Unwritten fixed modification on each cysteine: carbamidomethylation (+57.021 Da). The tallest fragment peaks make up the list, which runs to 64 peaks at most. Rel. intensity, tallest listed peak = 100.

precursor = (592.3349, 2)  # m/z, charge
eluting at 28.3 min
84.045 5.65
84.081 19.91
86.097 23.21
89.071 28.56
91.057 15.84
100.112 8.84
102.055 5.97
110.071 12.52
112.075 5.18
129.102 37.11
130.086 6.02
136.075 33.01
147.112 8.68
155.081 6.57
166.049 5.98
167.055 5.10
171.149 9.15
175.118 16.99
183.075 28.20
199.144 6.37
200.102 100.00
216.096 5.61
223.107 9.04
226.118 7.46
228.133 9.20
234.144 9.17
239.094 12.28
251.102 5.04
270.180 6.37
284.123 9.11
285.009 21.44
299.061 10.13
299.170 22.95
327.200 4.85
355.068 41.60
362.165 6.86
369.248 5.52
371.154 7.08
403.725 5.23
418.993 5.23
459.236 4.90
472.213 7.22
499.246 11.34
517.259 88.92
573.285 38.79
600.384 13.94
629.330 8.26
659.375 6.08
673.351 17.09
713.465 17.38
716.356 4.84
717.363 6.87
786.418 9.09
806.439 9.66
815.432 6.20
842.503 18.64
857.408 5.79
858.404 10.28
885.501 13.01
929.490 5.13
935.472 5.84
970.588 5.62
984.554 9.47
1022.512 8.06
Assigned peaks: 147.112 = y1 +K | 234.144 = y2 +S | 517.259 = y5 +PGE | 673.351 = y6 +K[Formyl] | 885.501 = y8 +VL | 200.102 = b2 +AQ | 299.170 = b3 +V | 129.102 = y1-18 | 130.086 = y1-17 | 499.246 = y5-18 | 183.075 = b2-17 | 284.123 = int(PGE) | 327.200 = int(QVV) | 369.248 = int(VLK[Formyl]) | 371.154 = int(PGES) | 84.045 = imm E-18 | 84.081 = imm K-17 | 86.097 = imm L/I | 102.055 = imm E
Best match: AQVVLK[Formyl]PGESK 90%
Modified residues: formylation on K6; Elemental formula: C52H90N14O17; Precursor mass error: -4.7 ppm; Share of listed intensity explained: 46%; Observed mass: 1182.655 Da; Residues whose order the peaks leave open: A1-Q2, V4-L5, P7-E9

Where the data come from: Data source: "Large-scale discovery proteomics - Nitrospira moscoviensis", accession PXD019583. Sample origin: Nitrospira moscoviensis. Sample details: run type: fraction series; strain: M-1; genome: NZ_CP011801.1; material: cells; medium: NOB mineral salts medium with nitrite; setting: membrane bioreactor, steady state; extract: soluble protein fraction, high pH reversed-phase fractionated; fraction: high pH fraction 3. The enzyme used for digestion was trypsin. The data come from Q Exactive.